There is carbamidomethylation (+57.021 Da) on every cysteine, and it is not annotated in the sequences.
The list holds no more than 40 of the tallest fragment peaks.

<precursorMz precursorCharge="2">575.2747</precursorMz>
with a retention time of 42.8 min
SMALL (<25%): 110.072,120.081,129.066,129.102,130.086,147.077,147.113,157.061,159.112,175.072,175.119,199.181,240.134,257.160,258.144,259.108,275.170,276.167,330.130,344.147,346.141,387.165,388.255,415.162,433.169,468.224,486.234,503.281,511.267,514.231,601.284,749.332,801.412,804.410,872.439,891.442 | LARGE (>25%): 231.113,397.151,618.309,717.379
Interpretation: [Gln->pyro-Glu]-QFSSVDDLQK (very high)
Modified residues: cyclisation to pyroglutamate on the N-terminus | Molecular formula: C50H76N12O19 | Monoisotopic mass: 1148.5350 Da | Precursor error: -0.1 ppm | Share of listed intensity explained: 75% | Bonds covered: 8 of 9 | From protein: Zinc finger protein 423 (ZNF423, Q2M1K9) | Residues: 700-709 | Measured neutral mass: 1148.535 Da | Order taken from the database: Q1-F2
Annotation:
ion	m/z
y1+	147.113
y2+	275.170
y3+	388.255
y4+	503.281
y5+	618.309
y6+	717.379
y7+	804.410
y8+	891.442
b2+	259.108
b3+	346.141
b4+	433.169
y1-H2O+	129.102
y1-NH3+	130.086
y2-H2O+	257.160
y2-NH3+	258.144
y5-NH3+	601.284
b4-H2O+	415.162
b5-H2O+	514.231
a2+	231.113
int. SS-CO	147.077
int. SS-H2O	157.061
int. SS	175.072
int. VDD	330.130
int. DDL	344.147
imm(F)	120.081

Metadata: The sample was obtained from Homo sapiens. Enzymatic digestion was performed using trypsin. Fragmented by HCD.